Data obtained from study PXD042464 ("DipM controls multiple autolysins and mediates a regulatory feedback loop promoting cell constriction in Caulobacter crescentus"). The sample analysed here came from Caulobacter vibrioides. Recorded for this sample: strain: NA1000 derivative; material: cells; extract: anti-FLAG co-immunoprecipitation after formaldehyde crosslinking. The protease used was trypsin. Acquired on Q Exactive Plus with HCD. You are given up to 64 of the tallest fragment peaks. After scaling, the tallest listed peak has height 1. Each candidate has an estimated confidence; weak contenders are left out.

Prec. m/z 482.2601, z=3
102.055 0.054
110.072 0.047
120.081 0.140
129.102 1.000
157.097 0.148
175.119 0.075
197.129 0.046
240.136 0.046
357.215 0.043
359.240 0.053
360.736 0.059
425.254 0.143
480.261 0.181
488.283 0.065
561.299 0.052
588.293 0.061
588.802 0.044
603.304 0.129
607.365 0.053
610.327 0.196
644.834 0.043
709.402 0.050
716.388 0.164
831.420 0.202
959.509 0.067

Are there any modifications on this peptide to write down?
Nope.

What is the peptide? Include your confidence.
GVLSEKDIDEALR
Probability: 99%

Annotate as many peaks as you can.
102.055 Imm-E; 129.102 a2; 157.097 b2; 175.119 y1; 357.215 b4; 359.240 y3; 480.261 y8²⁺; 488.283 y4; 588.293 y10²⁺; 603.304 y5; 644.834 y11²⁺; 716.388 y6; 831.420 y7; 959.509 y8

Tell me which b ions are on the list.
b2 and b4.

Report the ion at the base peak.
m/z 129.102 corresponds to a2, i.e. the first 2 residues (GV), charge 1+, minus CO.

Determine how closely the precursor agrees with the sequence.
The theoretical m/z is 482.2596, which gives an error of +1.1 ppm.

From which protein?
Signal recognition particle protein (srp, A0A0H3CCF4), residues 20 to 32.